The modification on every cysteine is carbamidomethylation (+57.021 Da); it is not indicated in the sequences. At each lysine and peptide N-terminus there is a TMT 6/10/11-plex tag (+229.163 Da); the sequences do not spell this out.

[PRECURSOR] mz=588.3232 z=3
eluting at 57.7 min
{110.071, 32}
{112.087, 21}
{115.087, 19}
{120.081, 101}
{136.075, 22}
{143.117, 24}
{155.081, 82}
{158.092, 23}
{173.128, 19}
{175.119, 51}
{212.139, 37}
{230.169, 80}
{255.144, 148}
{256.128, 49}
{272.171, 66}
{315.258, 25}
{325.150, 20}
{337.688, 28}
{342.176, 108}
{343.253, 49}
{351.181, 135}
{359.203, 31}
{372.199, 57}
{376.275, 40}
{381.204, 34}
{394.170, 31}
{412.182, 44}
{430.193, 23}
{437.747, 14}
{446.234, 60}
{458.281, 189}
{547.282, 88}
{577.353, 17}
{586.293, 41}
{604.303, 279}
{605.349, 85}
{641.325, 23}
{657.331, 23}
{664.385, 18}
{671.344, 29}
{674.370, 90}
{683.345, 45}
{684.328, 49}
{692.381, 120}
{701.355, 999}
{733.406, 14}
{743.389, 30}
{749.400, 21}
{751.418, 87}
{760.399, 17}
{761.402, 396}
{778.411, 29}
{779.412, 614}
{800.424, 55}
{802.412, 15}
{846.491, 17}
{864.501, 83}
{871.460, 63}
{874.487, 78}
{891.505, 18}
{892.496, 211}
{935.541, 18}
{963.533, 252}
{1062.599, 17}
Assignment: IDFSSIAVPGTSSPR (very strong, 99%)
Formula: C75[13C]4H128N19[15N]O25
Precursor mass error: +0.8 ppm
Backbone bonds with an ion: 14 of 14
Source protein: Protein DDI1 homolog 2 (DDI2, Q5TDH0)
Position in protein: 94-108
Taxon: Homo sapiens
Measured neutral mass: 1761.948 Da
Interpreted peaks:
| m/z | ion |
|---|---|
| 112.087 | imm R-17 |
| 120.081 | imm F |
| 155.081 | internal PG |
| 158.092 | y1-17 |
| 175.119 | y1 |
| 230.169 | tag ion |
| 255.144 | y2-17 |
| 256.128 | internal PGT |
| 272.171 | y2 |
| 315.258 | a1 |
| 342.176 | y3-17 |
| 343.253 | b1 |
| 351.181 | y7^2 |
| 359.203 | y3 |
| 430.193 | internal PGTSS |
| 446.234 | y4 |
| 458.281 | b2 |
| 547.282 | y5 |
| 577.353 | a3 |
| 586.293 | y6-18 |
| 604.303 | y6 |
| 605.349 | b3 |
| 664.385 | a4 |
| 674.370 | b4-18 |
| 683.345 | y7-18 |
| 684.328 | y7-17 |
| 692.381 | b4 |
| 701.355 | y7 |
| 751.418 | a5 |
| 761.402 | b5-18 |
| 779.412 | b5 |
| 800.424 | y8 |
| 864.501 | a6 |
| 871.460 | y9 |
| 874.487 | b6-18 |
| 892.496 | b6 |
| 935.541 | a7 |
| 963.533 | b7 |
| 1062.599 | b8 |

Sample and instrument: Organism: Homo sapiens. Cells lysed in RapiGest/HEPES, reduced (DTT), alkylated (iodoacetamide), two-step trypsin digestion, iST desalting, TMT-10plex labelling, high-pH reversed-phase fractionation; nanoLC C18 on Q Exactive Plus, DDA top-10. The sample: strain: A549; material: cells; time: 3 days after transfection; medium: DMEM with 10% fetal calf serum; mixed conditions: siControl and siKMT9alpha knock-down, 4 replicates each. The digest was prepared with trypsin. The fragments were produced by HCD.